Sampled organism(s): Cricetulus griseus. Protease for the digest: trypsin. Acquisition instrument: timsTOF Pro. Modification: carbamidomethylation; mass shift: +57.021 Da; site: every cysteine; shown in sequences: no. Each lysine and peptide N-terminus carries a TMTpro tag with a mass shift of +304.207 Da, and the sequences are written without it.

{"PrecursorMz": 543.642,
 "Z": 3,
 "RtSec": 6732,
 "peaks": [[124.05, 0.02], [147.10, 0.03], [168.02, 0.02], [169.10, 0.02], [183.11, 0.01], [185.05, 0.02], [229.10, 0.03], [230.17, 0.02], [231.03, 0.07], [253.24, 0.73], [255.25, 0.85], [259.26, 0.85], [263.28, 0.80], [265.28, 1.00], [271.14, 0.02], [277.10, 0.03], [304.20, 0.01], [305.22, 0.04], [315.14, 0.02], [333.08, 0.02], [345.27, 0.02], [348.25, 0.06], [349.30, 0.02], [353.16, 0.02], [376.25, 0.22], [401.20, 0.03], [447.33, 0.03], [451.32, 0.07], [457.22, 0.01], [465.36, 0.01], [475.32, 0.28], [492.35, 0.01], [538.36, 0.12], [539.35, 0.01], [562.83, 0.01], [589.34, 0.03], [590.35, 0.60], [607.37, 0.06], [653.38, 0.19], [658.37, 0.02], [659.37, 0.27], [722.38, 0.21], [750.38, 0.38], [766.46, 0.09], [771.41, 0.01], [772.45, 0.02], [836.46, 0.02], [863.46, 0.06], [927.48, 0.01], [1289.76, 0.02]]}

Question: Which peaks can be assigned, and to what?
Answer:
  305.22 intact tag
  348.25 a1
  376.25 b1
  447.33 a2
  451.32 y1
  475.32 b2
  538.36 y2
  590.35 b3
  653.38 y3
  722.38 a4
  750.38 b4
  766.46 y4
  863.46 b5

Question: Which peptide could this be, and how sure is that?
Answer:
#1 AVDCLLDSK, 0.99

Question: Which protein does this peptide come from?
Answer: Translocation protein SEC62 (I79_010306, G3HI41), residues 199 to 207 (shared; other genes: 1).

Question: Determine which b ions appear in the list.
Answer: b1, b2, b3, b4 and b5.

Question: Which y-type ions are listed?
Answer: y1, y2, y3 and y4.

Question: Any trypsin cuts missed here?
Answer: Zero.